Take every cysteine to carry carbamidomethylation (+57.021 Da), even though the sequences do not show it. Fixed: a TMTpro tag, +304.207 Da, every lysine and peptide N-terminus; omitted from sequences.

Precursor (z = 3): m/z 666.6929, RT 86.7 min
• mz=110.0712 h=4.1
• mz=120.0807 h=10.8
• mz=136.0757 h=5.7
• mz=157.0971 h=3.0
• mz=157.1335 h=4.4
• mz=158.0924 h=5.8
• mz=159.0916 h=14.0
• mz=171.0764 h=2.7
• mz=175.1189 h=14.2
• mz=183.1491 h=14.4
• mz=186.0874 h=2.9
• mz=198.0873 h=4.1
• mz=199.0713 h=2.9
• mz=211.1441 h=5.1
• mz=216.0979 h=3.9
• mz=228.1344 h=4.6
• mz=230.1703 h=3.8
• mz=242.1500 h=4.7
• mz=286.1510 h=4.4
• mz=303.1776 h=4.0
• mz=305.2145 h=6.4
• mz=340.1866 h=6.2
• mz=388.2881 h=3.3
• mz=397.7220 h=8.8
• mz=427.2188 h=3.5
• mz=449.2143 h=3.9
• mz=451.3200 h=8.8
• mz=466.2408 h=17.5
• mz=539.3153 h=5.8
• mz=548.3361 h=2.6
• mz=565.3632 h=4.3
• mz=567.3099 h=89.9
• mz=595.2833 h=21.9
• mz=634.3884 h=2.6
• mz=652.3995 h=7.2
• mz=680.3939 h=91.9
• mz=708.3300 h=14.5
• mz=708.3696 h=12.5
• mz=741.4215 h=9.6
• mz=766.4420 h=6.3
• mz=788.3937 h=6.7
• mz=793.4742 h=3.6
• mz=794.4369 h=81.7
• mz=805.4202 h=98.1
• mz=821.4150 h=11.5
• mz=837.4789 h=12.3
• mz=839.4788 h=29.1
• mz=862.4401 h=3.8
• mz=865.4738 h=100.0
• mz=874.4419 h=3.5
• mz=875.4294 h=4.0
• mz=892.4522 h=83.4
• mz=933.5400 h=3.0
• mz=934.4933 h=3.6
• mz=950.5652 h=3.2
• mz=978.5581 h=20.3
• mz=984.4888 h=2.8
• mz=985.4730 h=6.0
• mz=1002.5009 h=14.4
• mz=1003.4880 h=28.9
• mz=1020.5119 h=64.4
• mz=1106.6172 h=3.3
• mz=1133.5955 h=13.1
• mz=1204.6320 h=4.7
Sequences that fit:
* DFLNALQSPIEYQR (0.99)
Mods: only the fixed ones | Elemental formula: C84[13C]7H141N21[15N]2O27 | Theoretical neutral mass: 1997.0543 Da | Precursor mass error: +1.3 ppm | Explained intensity: 85% | Backbone bonds with an ion: 12 of 13 | Measured neutral mass: 1997.057 Da | Order not fixed by the main ion series: D1-F2
Peak labels:
m/z 175.1189: y1
m/z 303.1776: y2
m/z 466.2408: y3
m/z 595.2833: y4
m/z 708.3696: y5
m/z 805.4202: y6
m/z 892.4522: y7
m/z 1020.5119: y8
m/z 1133.5955: y9
m/z 1204.6320: y10
m/z 567.3099: b2
m/z 680.3939: b3
m/z 794.4369: b4
m/z 865.4738: b5
m/z 978.5581: b6
m/z 1106.6172: b7
m/z 158.0924: y1-NH3
m/z 286.1510: y2-NH3
m/z 449.2143: y3-NH3
m/z 788.3937: y6-NH3
m/z 874.4419: y7-H2O
m/z 875.4294: y7-NH3
m/z 1002.5009: y8-H2O
m/z 1003.4880: y8-NH3
m/z 539.3153: a2
m/z 652.3995: a3
m/z 766.4420: a4
m/z 837.4789: a5
m/z 950.5652: a6
m/z 183.1491: int. PI-CO
m/z 186.0874: int. NA
m/z 198.0873: int. QS-H2O
m/z 211.1441: int. PI
m/z 216.0979: int. QS
m/z 228.1344: int. LN
m/z 242.1500: int. LQ
m/z 340.1866: int. PIE
m/z 427.2188: int. SPIE
m/z 120.0807: Imm-F
m/z 136.0757: Imm-Y
m/z 305.2145: whole tag

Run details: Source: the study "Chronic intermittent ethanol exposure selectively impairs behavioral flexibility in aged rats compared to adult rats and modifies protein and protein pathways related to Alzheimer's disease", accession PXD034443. Species of origin: Rattus norvegicus. The sample: material: hippocampus; time: aged (70 weeks old at start); tmt mix: ethanol gavage and water gavage rats; fraction: 8. Proteins were cut into peptides with trypsin. Spectra from Q Exactive HF.